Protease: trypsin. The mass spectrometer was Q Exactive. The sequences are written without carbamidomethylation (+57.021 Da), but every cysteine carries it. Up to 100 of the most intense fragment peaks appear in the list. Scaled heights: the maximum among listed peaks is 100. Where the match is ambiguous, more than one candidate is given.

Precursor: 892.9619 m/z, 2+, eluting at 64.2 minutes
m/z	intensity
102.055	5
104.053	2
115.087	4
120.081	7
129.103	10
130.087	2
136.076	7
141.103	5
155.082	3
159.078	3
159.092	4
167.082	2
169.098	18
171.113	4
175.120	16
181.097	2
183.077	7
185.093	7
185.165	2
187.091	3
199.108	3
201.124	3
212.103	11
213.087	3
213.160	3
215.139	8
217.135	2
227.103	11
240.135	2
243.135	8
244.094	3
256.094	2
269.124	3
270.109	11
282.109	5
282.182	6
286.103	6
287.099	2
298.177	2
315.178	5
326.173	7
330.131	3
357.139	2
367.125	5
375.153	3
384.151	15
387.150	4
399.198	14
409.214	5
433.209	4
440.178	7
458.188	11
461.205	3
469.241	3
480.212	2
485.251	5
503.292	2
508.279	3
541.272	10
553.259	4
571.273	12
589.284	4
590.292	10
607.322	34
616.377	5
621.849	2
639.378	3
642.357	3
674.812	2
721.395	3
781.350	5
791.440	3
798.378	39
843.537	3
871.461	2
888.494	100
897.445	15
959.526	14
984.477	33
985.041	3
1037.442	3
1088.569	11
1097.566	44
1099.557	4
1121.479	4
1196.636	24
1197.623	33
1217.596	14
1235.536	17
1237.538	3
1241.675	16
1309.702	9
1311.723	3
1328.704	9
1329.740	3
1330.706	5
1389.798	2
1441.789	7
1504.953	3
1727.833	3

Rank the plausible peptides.
1) ASDTTIVLSVPSEFYR - 0.99

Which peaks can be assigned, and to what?
y1 175.120
y3 485.251
y6 798.378
y7 897.445
y8 984.477
y9 1097.566
y10 1196.636
y11 1309.702
b2 159.078
b4 375.153
b6 589.284
y6-17 781.350
b3-18 256.094
b4-18 357.139
b5-18 458.188
b6-18 571.273
int. PSEF 461.205
imm E 102.055
imm F 120.081
imm Y 136.076